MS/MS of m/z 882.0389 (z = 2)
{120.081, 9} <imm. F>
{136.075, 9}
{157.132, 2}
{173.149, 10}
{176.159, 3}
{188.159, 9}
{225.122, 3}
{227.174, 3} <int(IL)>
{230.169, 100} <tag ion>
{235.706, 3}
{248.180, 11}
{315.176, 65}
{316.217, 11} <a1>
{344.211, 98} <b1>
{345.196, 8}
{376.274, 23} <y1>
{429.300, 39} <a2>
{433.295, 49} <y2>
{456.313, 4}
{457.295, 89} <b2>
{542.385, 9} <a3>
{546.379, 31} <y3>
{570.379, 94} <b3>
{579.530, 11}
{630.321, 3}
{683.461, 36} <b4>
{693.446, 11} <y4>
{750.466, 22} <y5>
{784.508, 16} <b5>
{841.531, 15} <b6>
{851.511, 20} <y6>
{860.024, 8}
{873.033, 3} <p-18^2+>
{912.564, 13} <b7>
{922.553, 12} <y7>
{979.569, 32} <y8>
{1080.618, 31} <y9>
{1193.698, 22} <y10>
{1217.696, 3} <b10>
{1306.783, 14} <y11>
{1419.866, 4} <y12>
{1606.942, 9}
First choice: [TMT6plex]-NILLTGATGFLGK[TMT6plex] 99%
Mass error: -7.1 ppm
Matched intensity: 84%
Backbone bonds with an ion: 12 of 12
Precursor neutral mass: 1762.063 Da

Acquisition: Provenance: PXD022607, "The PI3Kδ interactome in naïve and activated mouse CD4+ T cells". Taxonomy: Mus musculus. The sample: material: CD4+ T cell blasts; extract: streptavidin affinity purification; mixed: p110δ-AviTag vs control pull-down, unstimulated vs TCR-stimulated. Digestion enzyme: trypsin. Fragment spectra were generated by HCD and measured on Q Exactive Plus.